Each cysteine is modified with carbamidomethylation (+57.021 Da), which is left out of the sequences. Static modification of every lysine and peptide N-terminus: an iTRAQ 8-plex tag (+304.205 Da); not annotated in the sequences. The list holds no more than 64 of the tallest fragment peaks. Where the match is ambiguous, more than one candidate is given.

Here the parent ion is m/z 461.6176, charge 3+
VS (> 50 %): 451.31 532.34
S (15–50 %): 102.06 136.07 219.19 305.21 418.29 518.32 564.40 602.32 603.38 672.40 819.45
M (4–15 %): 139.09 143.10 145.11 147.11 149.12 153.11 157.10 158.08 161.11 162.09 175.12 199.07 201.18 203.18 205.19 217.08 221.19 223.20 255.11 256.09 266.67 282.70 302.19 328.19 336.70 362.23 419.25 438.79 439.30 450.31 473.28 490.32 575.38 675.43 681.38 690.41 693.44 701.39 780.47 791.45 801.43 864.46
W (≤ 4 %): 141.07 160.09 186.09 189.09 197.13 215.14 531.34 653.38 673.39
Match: LNASELK 0.99
Formula: C47[13C]14H107N15[15N]2O18
Monoisotopic mass: 1381.8390 Da
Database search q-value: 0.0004
Protein's organism: Phaeodactylum tricornutum
Neutral mass: 1381.831 Da
Order taken from the database: none
Marked peaks:
imm(E)	102.06
internal NA	186.09
internal SE-CO	189.09
internal SE-H2O	199.07
internal SE	217.08
y2 2+	282.70
whole tag	305.21
b1	418.29
y1	451.31
b2	532.34
y2	564.40
a3	575.38
b3	603.38
b4-H2O	672.40
y3-H2O	675.43
b4	690.41
y3	693.44
y4	780.47
a5	791.45
b5-H2O	801.43
b5	819.45

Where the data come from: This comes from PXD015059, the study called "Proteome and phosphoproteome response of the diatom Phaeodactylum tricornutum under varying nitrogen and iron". The specimen is from Phaeodactylum tricornutum. Proteins were proteolysed with trypsin. Measured on LTQ Orbitrap Velos.